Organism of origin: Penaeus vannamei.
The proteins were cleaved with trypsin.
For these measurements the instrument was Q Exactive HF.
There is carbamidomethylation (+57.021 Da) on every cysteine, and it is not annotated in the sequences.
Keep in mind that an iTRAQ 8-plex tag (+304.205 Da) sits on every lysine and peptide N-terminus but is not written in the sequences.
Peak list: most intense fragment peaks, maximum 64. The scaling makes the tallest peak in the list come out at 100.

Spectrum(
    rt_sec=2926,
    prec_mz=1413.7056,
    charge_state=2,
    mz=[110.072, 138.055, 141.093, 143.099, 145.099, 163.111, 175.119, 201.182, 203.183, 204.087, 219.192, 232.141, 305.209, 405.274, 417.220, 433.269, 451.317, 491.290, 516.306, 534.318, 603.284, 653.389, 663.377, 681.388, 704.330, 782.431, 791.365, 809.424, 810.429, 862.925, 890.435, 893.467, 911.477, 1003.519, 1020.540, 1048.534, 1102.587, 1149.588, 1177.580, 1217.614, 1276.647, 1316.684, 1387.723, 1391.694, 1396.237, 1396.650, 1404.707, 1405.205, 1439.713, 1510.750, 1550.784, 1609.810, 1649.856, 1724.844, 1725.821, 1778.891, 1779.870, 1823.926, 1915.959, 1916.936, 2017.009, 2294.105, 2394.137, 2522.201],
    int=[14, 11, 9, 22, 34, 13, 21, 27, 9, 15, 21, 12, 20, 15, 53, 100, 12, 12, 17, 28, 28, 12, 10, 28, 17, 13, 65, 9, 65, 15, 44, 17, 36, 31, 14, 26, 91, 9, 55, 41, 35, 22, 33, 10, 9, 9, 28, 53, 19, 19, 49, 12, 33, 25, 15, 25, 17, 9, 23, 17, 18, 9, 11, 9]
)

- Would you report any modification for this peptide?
  No, there is none to report.

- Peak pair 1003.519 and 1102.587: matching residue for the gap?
  The spacing comes out at 99.068. That corresponds to valine (V), residue mass 99.068.

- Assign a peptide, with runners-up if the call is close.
  QTFETHEVYAVDVIVSTGEGQGR
Reliability: secure, 99%

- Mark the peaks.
  433.269 b1; 1102.587 y11; 791.365 y8; 810.429 b4; 1177.580 b7; 1405.205 precursor-17^2; 417.220 y4; 1550.784 y15; 890.435 y9; 1217.614 y12; 911.477 b5; 1276.647 b8; 1387.723 y14; 1649.856 y16; 1003.519 y10; 1404.707 precursor-18^2; 681.388 b3; 534.318 b2; 603.284 y6; 1048.534 b6; 1724.844 b12; 1778.891 y17; 1915.959 y18; 1316.684 y13; 175.119 y1; 1510.750 b10; 1439.713 b9; 2017.009 y19; 893.467 b5-18; 516.306 b2-18; 704.330 y7; 862.925 b12^2; 405.274 a1; 1020.540 a6; 110.072 imm. H; 782.431 a4; 232.141 y2; 653.389 a3; 1609.810 b11; 2394.137 y22; 663.377 b3-18; 1823.926 b13; 1149.588 a7

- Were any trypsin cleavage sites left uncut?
  No missed sites.